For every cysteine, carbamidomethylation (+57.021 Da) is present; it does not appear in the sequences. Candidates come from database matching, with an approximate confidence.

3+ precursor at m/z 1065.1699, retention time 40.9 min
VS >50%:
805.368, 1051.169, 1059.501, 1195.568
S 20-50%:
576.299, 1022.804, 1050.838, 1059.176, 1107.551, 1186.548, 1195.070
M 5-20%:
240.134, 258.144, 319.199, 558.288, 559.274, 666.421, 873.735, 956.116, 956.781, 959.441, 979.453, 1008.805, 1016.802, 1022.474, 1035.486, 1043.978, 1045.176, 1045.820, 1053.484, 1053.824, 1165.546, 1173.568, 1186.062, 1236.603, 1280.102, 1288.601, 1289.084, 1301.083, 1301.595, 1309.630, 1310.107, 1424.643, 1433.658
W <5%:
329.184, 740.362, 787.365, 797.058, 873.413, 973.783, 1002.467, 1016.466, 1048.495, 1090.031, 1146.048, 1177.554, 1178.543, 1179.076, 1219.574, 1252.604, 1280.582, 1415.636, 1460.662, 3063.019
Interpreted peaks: 319.199 (y3 +TAK), 576.299 (y5 +QE), 805.368 (y8 +GGD), 979.453 (y18++), 1043.978 (y19++ +E), 258.144 (b2 +[Carbamyl]-TI), 329.184 (b3 +A), 1107.551 (b10), 1236.603 (b11 +E), 740.362 (b13++ +SR), 1195.070 (b21++), 558.288 (y5-H2O), 559.274 (y5-NH3), 787.365 (y8-H2O), 1424.643 (y26-NH3++), 240.134 (b2-H2O), 1219.574 (b11-NH3), 1186.062 (b21-H2O++), 1186.548 (b21-NH3++), 1301.083 (b24-NH3++), 1059.176 (precursor-H2O+++), 1059.501 (precursor-NH3+++), 1195.568 (b21++ isotope), 1301.595 (b24-NH3++ isotope)
Proposed sequence: [Carbamyl]-TIAPQNAPRDESRGRSSFYPDGGDQETAK
Confidence: fairly high
Other possibilities: none close
Modified residues: carbamylation on the N-terminus; Error: +1.8 ppm; Explained intensity: 56%; Protein match: Bcl-2-associated transcription factor 1 (BCLAF1, Q9NYF8); Position in protein: 304-332; Stretches of unproven order: T1-I2, P4-D10, S12-R13, G14-D21, G22-D24, Q25-E26, T27-K29

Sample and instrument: This one is from Homo sapiens. Sample conditions: strain: U2OS; treatment: untreated; time: 0 h; extract: His10-SUMO-2 conjugate purification (denaturing). Digestion: trypsin. MS/MS fragmentation: HCD.